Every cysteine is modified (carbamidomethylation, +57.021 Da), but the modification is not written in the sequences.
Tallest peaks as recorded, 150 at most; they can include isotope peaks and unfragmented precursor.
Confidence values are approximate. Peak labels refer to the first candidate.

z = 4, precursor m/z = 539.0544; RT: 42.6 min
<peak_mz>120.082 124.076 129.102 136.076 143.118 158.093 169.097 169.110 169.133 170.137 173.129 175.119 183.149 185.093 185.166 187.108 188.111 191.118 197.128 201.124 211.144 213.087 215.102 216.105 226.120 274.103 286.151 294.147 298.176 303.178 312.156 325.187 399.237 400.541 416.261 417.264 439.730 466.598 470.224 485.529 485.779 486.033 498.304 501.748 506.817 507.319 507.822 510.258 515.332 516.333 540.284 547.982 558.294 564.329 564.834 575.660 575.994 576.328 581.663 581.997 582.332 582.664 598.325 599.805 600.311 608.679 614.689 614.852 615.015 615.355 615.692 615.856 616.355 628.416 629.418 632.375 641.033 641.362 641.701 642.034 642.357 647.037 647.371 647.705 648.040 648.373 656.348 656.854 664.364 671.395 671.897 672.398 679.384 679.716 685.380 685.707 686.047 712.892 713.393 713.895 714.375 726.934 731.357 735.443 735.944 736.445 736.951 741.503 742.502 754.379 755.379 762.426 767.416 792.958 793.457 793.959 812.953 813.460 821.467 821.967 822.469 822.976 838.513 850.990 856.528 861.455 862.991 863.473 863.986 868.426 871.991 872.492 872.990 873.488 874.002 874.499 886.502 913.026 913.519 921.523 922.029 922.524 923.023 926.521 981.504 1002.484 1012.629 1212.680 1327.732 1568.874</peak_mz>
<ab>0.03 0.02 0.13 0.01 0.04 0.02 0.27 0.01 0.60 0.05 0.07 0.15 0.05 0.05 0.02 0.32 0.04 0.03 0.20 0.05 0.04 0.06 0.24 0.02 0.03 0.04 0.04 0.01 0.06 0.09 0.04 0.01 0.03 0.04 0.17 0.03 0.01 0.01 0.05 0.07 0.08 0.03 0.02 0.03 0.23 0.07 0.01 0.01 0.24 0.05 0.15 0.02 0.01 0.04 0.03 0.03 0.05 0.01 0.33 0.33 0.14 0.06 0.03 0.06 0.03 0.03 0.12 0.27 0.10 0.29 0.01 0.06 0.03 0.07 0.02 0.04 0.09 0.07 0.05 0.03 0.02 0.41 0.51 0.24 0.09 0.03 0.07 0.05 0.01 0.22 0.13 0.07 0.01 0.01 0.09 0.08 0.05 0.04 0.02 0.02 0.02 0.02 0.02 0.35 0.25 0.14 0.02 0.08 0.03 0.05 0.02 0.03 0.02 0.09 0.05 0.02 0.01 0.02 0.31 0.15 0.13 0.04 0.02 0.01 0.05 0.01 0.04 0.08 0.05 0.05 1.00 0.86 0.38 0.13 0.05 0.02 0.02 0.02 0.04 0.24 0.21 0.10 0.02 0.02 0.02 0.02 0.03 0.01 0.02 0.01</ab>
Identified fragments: 175.12 (y(1) +R) | 303.18 (y(2) +Q) | 416.26 (y(3) +L) | 515.33 (y(4) +V) | 628.42 (y(5) +I) | 741.50 (y(6) +I) | 856.53 (y(7) +D) | 1012.63 (y(8) +R) | 506.82 (y(8)++) | 564.33 (y(9)++ +D) | 614.85 (y(10)++ +T) | 671.40 (y(11)++ +L) | 735.44 (y(12)++ +K) | 792.96 (y(13)++ +D) | 821.47 (y(14)++ +G) | 547.98 (y(14)+++) | 871.99 (y(15)++ +T) | 581.66 (y(15)+++) | 921.52 (y(16)++ +V) | 614.69 (y(16)+++) | 647.04 (y(17)+++ +P) | 485.53 (y(17)++++) | 685.38 (y(18)+++ +D) | 215.10 (b(2) +VD) | 312.16 (b(3) +P) | 158.09 (y(1)-NH3) | 286.15 (y(2)-NH3) | 399.24 (y(3)-NH3) | 498.30 (y(4)-NH3) | 838.51 (y(7)-H2O) | 726.93 (y(12)-NH3++) | 812.95 (y(14)-NH3++) | 862.99 (y(15)-H2O++) | 863.47 (y(15)-NH3++) | 294.15 (b(3)-H2O) | 187.11 (a(2)) | 169.13 (internal PV-CO) | 173.13 (internal VT-CO) | 185.09 (internal DP-CO) | 197.13 (internal PV) | 201.12 (internal VT) | 213.09 (internal DP) | 274.10 (internal TGD) | 298.18 (internal PVT) | 470.22 (internal PVTGD) | 170.14 (internal PV-CO M+1) | 188.11 (a(2) M+1) | 216.11 (b(2) M+1) | 417.26 (y(3) M+1) | 485.78 (y(17)++++ M+1) | 486.03 (y(17)++++ M+2) | 507.32 (y(8)++ M+1) | 507.82 (y(8)++ M+2) | 516.33 (y(4) M+1) | 564.83 (y(9)++ M+1) | 582.00 (y(15)+++ M+1) | 582.33 (y(15)+++ M+2) | 582.66 (y(15)+++ M+3) | 615.36 (y(10)++ M+1) | 615.86 (y(10)++ M+2) | 616.36 (y(10)++ M+3) | 629.42 (y(5) M+1) | 647.37 (y(17)+++ M+1) | 647.71 (y(17)+++ M+2) | 648.04 (y(17)+++ M+3) | 671.90 (y(11)++ M+1) | 672.40 (y(11)++ M+2) | 735.94 (y(12)++ M+1) | 736.45 (y(12)++ M+2) | 736.95 (y(12)++ M+3) | 742.50 (y(6) M+1) | 793.46 (y(13)++ M+1) | 793.96 (y(13)++ M+2) | 813.46 (y(14)-NH3++ M+1) | 821.97 (y(14)++ M+1) | 822.47 (y(14)++ M+2) | 822.98 (y(14)++ M+3) | 872.49 (y(15)++ M+1) | 872.99 (y(15)++ M+2) | 873.49 (y(15)++ M+3) | 922.03 (y(16)++ M+1) | 922.52 (y(16)++ M+2) | 923.02 (y(16)++ M+3)
Candidate: VDPVTGDKLTDRDIIVLQR, 0.99
Modified residues: none | Monoisotopic mass: 2152.1852 Da | Explained intensity: 82% | Bonds covered: 18 of 18 | Protein match: Nitric oxide synthase-interacting protein (NOSIP, Q9Y314) | Species: Homo sapiens | Residues whose order the peaks leave open: none

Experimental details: Sample origin: Homo sapiens. The method of fragmentation was HCD.